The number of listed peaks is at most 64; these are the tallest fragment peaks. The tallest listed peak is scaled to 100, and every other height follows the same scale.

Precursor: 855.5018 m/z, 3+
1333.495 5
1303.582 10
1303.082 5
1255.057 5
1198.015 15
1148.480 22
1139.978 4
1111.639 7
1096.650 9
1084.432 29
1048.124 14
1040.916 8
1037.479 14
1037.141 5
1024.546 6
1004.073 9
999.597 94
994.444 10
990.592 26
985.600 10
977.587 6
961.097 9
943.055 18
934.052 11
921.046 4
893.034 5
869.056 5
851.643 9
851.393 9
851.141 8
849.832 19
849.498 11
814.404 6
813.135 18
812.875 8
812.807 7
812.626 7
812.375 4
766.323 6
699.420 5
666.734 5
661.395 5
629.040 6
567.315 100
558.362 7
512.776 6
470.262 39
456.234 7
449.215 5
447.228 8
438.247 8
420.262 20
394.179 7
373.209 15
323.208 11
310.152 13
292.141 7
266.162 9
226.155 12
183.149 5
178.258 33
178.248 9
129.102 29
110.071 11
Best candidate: KTISKTKGRPKAPQVYTIPPPKE (prob. 90%)
PTMs: none
Chemical formula: C117H198N32O32
Calculated mass: 2563.4850 Da
Explained intensity: 52%
Backbone bonds with an ion: 7 of 22
Fragment matches:
1333.495 5 = none
1303.582 10 = none
1303.082 5 = none
1255.057 5 = none
1198.015 15 = none
1148.480 22 = none
1139.978 4 = none
1111.639 7 = y20++
1096.650 9 = b20++
1084.432 29 = none
1048.124 14 = b19++
1040.916 8 = none
1037.479 14 = none
1037.141 5 = none
1024.546 6 = none
1004.073 9 = y18++
999.597 94 = b18++
994.444 10 = none
990.592 26 = b18-H2O++
985.600 10 = none
977.587 6 = none
961.097 9 = none
943.055 18 = b17++
934.052 11 = b17-H2O++
921.046 4 = none
893.034 5 = none
869.056 5 = none
851.643 9 = none
851.393 9 = none
851.141 8 = none
849.832 19 = prec-NH3+++
849.498 11 = prec-H2O+++
814.404 6 = none
813.135 18 = y22+++ 13C
812.875 8 = none
812.807 7 = y22+++
812.626 7 = none
812.375 4 = none
766.323 6 = none
699.420 5 = none
666.734 5 = none
661.395 5 = none
629.040 6 = none
567.315 100 = y5
558.362 7 = b5
512.776 6 = none
470.262 39 = y4
456.234 7 = none
449.215 5 = none
447.228 8 = none
438.247 8 = none
420.262 20 = int(PPPK)
394.179 7 = none
373.209 15 = y3
323.208 11 = int(PPK)
310.152 13 = none
292.141 7 = none
266.162 9 = none
226.155 12 = int(PK)
183.149 5 = none
178.258 33 = none
178.248 9 = none
129.102 29 = none
110.071 11 = none

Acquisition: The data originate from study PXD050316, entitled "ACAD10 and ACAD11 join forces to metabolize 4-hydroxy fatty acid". The sample comes from Homo sapiens. Sample details: material: cell lysate affinity pull-down; extract: anti-HA pull-down. Proteins were digested with Glu-C. Acquired on Orbitrap Fusion Lumos with HCD.